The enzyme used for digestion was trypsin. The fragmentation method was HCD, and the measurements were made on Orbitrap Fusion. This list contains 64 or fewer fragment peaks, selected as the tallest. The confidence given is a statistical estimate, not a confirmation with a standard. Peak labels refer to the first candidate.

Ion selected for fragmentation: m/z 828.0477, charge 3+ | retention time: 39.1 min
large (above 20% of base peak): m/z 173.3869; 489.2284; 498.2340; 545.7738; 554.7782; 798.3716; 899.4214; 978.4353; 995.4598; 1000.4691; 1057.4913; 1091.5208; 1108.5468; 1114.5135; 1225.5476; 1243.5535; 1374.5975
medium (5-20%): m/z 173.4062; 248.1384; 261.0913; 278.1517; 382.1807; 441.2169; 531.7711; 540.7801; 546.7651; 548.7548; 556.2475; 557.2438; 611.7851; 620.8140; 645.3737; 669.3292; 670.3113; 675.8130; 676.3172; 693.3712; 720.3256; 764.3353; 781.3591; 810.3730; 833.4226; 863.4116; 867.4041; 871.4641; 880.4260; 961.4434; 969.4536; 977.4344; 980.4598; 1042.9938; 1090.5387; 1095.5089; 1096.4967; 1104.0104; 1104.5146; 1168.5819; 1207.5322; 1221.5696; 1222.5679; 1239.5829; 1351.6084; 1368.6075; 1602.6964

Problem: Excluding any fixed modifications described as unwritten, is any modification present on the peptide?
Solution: Yes (deamidation on Q17).

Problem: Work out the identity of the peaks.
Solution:
| m/z | ion |
|---|---|
| 248.1384 | a2 |
| 261.0913 | int ME |
| 278.1517 | y2 |
| 382.1807 | b7-H2O++ |
| 441.2169 | y3 |
| 489.2284 | b9-H2O++ |
| 498.2340 | b9++ |
| 545.7738 | b10-H2O++ |
| 548.7548 | y10-H2O++ |
| 554.7782 | b10++ |
| 556.2475 | y4 |
| 611.7851 | b11-NH3++ |
| 669.3292 | y5 |
| 675.8130 | b12-H2O++ |
| 676.3172 | b12-H2O++ iso1 |
| 764.3353 | b7-NH3 |
| 781.3591 | b7 |
| 798.3716 | y6 |
| 863.4116 | b8-NH3 |
| 880.4260 | b8 |
| 899.4214 | y7 |
| 969.4536 | y17++ |
| 978.4353 | b9-NH3 |
| 995.4598 | b9 |
| 1000.4691 | y8 |
| 1057.4913 | y9 |
| 1090.5387 | b10-H2O |
| 1091.5208 | b10-NH3 |
| 1096.4967 | y10-H2O |
| 1104.0104 | y20++ |
| 1104.5146 | y20++ iso1 |
| 1108.5468 | b10 |
| 1114.5135 | y10 |
| 1221.5696 | b11-H2O |
| 1222.5679 | b11-NH3 |
| 1225.5476 | y11-H2O |
| 1239.5829 | b11 |
| 1243.5535 | y11 |
| 1351.6084 | b12-NH3 |
| 1374.5975 | y12 |
| 1602.6964 | y14 |

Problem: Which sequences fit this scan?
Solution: QFGPDHVVDLMEGGTTQ[Deamidated]LDYMK
P(correct): 0.98

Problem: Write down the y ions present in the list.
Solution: y2, y3, y4, y5, y6, y7, y8, y9, y10, y11, y12, y14, y17 and y20.